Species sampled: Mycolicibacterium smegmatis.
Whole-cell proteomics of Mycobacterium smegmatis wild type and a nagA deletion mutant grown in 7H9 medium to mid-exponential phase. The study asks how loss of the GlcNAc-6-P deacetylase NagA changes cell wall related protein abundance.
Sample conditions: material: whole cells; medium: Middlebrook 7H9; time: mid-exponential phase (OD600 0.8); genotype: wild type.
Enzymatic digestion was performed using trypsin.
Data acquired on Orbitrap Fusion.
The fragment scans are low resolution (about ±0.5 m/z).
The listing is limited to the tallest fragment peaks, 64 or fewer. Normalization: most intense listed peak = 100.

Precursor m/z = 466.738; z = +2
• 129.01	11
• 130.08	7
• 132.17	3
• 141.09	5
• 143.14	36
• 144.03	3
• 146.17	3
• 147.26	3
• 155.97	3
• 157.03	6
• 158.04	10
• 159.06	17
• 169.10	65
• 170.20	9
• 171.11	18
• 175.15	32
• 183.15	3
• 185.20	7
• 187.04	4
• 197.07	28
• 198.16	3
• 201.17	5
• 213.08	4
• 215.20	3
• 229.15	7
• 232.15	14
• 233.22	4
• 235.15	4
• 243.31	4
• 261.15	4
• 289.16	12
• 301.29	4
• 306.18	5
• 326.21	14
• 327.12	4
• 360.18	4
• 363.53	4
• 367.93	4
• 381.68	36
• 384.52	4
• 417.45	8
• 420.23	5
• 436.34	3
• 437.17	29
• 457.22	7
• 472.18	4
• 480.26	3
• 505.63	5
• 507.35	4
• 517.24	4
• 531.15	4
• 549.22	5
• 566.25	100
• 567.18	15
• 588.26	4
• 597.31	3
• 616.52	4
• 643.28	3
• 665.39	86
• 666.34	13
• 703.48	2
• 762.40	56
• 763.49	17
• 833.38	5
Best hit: VAPVEMMR (confidence 99%)
Modified residues: none
Monoisotopic mass: 931.4619 Da
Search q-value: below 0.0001
Protein's organism: Mycolicibacterium smegmatis
Observed mass: 931.461 Da
Annotation: 143.14 -> a2+, 158.04 -> y1-NH3+, 171.11 -> b2+, 175.15 -> y1+, 289.16 -> y2-NH3+, 306.18 -> y2+, 381.68 -> y6++, 420.23 -> y3-NH3+, 437.17 -> y3+, 549.22 -> y4-NH3+, 566.25 -> y4+, 567.18 -> y4+ iso1, 665.39 -> y5+, 666.34 -> y5+ iso1, 762.40 -> y6+, 763.49 -> y6+ iso1, 833.38 -> y7+